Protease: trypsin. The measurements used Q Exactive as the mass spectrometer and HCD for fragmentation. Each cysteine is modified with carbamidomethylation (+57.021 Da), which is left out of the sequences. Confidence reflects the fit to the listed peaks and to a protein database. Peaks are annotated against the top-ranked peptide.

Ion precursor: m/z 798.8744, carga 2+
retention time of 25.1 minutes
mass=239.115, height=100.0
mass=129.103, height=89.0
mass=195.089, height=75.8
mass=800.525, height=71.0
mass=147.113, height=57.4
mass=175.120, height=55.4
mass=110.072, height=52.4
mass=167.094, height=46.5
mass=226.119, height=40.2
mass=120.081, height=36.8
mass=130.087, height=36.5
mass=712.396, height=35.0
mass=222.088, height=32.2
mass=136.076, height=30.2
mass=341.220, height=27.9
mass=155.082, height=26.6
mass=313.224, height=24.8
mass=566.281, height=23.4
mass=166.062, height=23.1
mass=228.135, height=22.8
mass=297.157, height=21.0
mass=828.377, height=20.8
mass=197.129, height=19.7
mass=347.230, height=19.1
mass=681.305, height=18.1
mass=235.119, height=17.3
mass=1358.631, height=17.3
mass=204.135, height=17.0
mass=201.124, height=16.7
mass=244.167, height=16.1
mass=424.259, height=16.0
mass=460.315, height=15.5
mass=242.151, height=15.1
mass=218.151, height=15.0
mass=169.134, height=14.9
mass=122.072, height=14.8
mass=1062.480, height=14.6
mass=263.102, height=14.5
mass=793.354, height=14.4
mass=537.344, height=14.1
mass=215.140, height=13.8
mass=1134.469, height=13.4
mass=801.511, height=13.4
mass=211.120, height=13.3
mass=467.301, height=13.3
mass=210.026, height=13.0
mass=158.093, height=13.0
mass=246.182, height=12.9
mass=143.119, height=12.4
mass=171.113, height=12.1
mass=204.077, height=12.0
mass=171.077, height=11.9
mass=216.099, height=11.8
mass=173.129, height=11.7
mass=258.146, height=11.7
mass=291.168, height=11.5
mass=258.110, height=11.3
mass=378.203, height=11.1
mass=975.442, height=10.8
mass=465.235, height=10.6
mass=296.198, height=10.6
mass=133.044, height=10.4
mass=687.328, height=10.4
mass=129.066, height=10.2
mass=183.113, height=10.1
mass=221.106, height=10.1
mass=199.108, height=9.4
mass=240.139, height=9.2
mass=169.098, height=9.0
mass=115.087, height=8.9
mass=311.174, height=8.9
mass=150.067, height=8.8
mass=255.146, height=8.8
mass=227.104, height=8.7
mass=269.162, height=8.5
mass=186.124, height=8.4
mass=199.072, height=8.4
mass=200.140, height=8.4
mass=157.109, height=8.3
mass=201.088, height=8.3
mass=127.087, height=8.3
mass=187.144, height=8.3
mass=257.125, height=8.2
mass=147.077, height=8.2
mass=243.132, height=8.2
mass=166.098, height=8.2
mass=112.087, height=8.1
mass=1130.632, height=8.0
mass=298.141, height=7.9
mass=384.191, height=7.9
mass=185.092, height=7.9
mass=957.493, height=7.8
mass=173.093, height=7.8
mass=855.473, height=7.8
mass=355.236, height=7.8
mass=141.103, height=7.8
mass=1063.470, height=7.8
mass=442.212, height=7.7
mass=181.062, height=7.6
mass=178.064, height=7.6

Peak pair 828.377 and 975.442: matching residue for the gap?
The separation is 147.065, consistent with phenylalanine (F) at residue mass 147.068.

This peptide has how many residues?
16 residues.

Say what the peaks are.
147.113  y1 +K
204.135  y2 +G
291.168  y3 +S
378.203  y4 +S
465.235  y5 +S
566.281  y6 +T
681.305  y7 +D
828.377  y8 +F
975.442  y9 +F
1062.480  y10 +S
1358.631  y14
239.115  b2 +TH
129.103  y1-H2O
130.087  y1-NH3
186.124  y2-H2O
221.106  b2-H2O
211.120  a2
226.119  int. PGA
297.157  int. PGAA
384.191  int. PGAAS
110.072  imm(H)
120.081  imm(F)

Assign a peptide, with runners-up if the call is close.
THPGAASFFDTSSSGK [0.99]

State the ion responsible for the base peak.
At m/z 239.115 the ion is b2, which denotes the first 2 residues (TH), charge 1+.